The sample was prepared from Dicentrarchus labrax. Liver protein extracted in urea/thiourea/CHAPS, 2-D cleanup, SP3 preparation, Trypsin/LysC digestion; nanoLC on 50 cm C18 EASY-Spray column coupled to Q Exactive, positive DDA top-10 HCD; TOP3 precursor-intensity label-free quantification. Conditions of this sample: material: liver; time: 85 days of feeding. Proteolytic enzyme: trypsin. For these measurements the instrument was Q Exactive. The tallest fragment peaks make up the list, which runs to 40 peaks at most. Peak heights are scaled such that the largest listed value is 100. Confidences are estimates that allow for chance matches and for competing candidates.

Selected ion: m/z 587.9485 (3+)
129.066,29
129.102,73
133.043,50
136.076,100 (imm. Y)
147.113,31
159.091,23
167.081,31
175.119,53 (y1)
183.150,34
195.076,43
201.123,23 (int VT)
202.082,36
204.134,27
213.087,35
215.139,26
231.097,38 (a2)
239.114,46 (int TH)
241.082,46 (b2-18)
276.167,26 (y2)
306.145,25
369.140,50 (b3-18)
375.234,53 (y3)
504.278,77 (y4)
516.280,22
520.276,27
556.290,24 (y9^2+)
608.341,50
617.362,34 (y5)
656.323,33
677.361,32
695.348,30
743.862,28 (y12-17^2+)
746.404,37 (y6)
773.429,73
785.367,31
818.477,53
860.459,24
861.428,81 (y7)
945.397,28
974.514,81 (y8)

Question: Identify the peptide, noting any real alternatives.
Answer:
- EEQYTHLDELEVTR	near certain

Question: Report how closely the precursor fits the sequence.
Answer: m/z calculated: 587.9478. Resulting error: +1.1 ppm.

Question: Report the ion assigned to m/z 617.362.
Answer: The m/z 617.362 peak is y5, meaning the last 5 residues (LEVTR), charge 1+.

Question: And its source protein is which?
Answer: Heat shock protein 4a (hspa4a, A0A8C4EHN0), residues 720 to 733.

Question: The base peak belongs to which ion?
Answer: mz=136.076; ion=imm. Y; description=the immonium ion of tyrosine